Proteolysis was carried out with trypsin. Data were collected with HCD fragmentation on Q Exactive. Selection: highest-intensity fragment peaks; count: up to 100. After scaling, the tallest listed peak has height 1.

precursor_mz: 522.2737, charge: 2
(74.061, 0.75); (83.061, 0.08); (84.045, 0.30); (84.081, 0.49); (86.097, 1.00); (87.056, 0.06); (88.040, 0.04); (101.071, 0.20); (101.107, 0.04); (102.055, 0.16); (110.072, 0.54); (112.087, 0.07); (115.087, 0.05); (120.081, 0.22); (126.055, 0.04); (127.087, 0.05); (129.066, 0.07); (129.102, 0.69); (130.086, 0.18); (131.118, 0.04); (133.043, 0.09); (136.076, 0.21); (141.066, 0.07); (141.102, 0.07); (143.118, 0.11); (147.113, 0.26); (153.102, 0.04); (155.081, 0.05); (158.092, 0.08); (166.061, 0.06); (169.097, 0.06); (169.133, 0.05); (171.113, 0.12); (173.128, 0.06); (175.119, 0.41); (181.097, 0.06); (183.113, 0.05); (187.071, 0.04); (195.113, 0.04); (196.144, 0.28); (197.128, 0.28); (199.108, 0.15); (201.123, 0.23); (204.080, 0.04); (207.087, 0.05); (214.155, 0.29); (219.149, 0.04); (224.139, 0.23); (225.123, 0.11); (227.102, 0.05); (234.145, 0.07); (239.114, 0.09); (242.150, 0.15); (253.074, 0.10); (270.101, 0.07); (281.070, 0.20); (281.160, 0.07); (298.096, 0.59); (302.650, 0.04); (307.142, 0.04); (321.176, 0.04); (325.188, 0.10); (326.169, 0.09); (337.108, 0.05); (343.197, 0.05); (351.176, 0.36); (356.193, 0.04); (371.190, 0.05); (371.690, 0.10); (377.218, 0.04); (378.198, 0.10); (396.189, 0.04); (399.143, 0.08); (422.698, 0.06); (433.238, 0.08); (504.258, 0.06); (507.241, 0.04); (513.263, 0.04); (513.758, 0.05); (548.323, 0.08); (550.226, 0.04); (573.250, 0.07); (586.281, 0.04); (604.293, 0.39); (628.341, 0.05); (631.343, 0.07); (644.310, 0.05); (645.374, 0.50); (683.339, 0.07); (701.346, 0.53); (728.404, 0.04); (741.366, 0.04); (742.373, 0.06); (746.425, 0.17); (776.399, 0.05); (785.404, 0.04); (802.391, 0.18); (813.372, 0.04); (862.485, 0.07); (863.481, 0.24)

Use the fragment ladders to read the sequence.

Precursor at m/z 522.2737 and 2+, hence neutral mass 1042.533 Da.

y series, reading in from the C-terminus, initial value water plus a proton (19.018):
y1 147.113: +128.095 = K
y2 234.145: +87.032 = S
y3 321.176: +87.031 = S
y4 378.198: +57.022 = G
y5 507.241: +129.043 = E
y6 604.293: +97.052 = P
y7 701.346: +97.053 = P
y8 802.391: +101.045 = T
Spacing between the final y ion and MH+: 241.15 = perhaps L/I + Q (order unknown)

Reading from the N-terminal end, the b series starts at a proton (1.007):
b2 242.150: +241.143 = perhaps L/I + Q (order unknown)
b3 343.197: +101.047 = T

That gives {241.143}TPPEGSSK; these steps do not settle the rest.

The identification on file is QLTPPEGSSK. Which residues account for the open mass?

Gap 241.143 -> QL (241.143)
Peptide mass: 1042.529 Da (calculated).

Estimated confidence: firm, 99%
What each peak is: 74.06 immonium T, 84.05 immonium E-H2O, 84.08 immonium K-NH3, 86.10 immonium L/I, 101.07 a1, 101.11 immonium K, 102.06 immonium E, 129.10 y1-H2O, 130.09 y1-NH3, 147.11 y1, 214.16 a2, 224.14 b2-H2O, 225.12 b2-NH3, 234.15 y2, 242.15 b2, 302.65 y6++, 321.18 y3, 325.19 b3-H2O, 326.17 b3-NH3, 343.20 b3, 351.18 y7++, 378.20 y4, 507.24 y5, 513.26 parent-H2O++, 513.76 parent-NH3++, 586.28 y6-H2O, 604.29 y6, 683.34 y7-H2O, 701.35 y7, 802.39 y8